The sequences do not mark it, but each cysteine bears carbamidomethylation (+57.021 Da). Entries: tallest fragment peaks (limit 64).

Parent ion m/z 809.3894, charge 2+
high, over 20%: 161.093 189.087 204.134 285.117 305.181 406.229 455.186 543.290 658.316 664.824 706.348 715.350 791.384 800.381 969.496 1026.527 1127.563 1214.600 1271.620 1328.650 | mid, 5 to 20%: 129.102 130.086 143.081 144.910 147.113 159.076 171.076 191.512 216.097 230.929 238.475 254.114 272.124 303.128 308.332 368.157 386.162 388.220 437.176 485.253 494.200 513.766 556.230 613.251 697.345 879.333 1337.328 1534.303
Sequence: TSTGGSTGPTIDHTTGK (99%)
PTMs: none
Calculated monoisotopic mass: 1616.7642 Da
Mass error: +0.0 ppm
Bond coverage: 13 of 16
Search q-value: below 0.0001
Protein match: MAM and LDL-receptor class A domain-containing protein 1 (TRIADDRAFT_59472, B3S5T8)
Residues: 4623-4639
Observed mass: 1616.764 Da
Identified fragments:
m/z 129.102: y1-H2O
m/z 130.086: y1-NH3
m/z 147.113: y1
m/z 159.076: internal-TG
m/z 161.093: a2
m/z 171.076: b2-H2O
m/z 189.087: b2
m/z 204.134: y2
m/z 216.097: internal-TGG
m/z 272.124: b3-H2O
m/z 303.128: internal-STGG
m/z 305.181: y3
m/z 386.162: b5-H2O
m/z 388.220: y4-H2O
m/z 406.229: y4
m/z 455.186: internal-DHTT
m/z 485.253: y9++
m/z 513.766: y10++
m/z 543.290: y5
m/z 658.316: y6
m/z 664.824: y14++
m/z 706.348: y15-H2O++
m/z 715.350: y15++
m/z 800.381: precursor-H2O++
m/z 969.496: y9
m/z 1026.527: y10
m/z 1127.563: y11
m/z 1214.600: y12
m/z 1271.620: y13
m/z 1328.650: y14

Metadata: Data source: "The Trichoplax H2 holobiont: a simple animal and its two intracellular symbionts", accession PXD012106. The sample is from Trichoplax sp. H2. Sample conditions: material: whole animals. Protease for the digest: trypsin. The spectra come from Q Exactive, and fragmentation was by HCD.